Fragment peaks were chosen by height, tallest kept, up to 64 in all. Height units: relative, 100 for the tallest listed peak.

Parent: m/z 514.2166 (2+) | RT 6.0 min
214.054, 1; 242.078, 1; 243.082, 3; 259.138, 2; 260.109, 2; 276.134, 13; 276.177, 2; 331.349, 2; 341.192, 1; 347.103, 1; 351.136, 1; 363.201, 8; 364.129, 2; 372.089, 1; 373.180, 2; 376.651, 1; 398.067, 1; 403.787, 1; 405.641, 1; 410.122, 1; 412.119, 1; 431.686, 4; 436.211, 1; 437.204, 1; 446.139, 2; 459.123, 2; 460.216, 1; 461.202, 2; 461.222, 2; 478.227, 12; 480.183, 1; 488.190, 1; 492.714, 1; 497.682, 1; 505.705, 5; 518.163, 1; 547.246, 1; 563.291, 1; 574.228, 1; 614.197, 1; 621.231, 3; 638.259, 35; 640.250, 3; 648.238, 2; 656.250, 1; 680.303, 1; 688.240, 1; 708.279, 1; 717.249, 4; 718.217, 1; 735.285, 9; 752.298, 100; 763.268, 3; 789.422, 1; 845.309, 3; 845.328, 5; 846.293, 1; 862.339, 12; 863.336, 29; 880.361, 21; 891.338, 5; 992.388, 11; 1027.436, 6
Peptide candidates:
1. FQNC(cam)DSTR - 99%
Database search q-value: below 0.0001
From protein: Peptidyl-prolyl cis-trans isomerase, hypothetical (BruAb1_0703, Q57E56)
Protein positions: 207-214
Species: Brucella abortus
Fragment ions:
363.201,y3
478.227,y4
638.259,y5
752.298,y6
376.651,y6^2
880.361,y7
276.134,b2
259.138,y2-NH3
460.216,y4-H2O
461.202,y4-NH3
621.231,y5-NH3
735.285,y6-NH3
862.339,y7-H2O
863.336,y7-NH3
505.705,prec-NH3^2

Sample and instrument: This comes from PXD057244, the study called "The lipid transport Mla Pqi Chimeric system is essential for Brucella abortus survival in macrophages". The sample comes from Brucella abortus. The sample: material: cell lysate; extract: Strep-tag affinity pull-down of MpcA (MagStrep XT beads). Enzymatic digestion was performed using trypsin. Spectra were acquired on timsTOF Pro.